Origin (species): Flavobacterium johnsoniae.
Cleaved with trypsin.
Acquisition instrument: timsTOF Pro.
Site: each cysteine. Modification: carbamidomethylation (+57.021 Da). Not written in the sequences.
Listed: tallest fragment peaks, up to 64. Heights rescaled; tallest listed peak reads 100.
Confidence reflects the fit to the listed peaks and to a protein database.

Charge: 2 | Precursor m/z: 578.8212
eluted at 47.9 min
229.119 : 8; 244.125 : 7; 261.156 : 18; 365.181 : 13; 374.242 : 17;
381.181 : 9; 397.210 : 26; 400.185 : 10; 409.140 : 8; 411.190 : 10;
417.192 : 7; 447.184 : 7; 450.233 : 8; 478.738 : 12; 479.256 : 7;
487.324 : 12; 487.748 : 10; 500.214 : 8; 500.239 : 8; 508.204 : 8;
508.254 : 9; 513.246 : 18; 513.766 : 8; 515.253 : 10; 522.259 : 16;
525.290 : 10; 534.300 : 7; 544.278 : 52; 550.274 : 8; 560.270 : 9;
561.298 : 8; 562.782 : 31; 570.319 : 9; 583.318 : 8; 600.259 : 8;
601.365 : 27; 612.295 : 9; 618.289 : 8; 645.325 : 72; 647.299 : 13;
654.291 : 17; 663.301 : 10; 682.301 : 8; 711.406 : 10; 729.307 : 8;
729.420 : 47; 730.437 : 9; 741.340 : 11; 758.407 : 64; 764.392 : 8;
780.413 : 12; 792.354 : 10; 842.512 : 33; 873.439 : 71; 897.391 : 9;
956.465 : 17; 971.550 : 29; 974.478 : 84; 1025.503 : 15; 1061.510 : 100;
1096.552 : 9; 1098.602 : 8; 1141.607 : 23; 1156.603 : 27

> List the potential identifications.
ANELQNIINK - 99%

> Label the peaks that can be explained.
y2-17 244.125
y2 261.156
y3 374.242
b4-17 411.190
y4 487.324
y9-18^2 534.300
y5 601.365
y6 729.420
y7 842.512
y8 971.550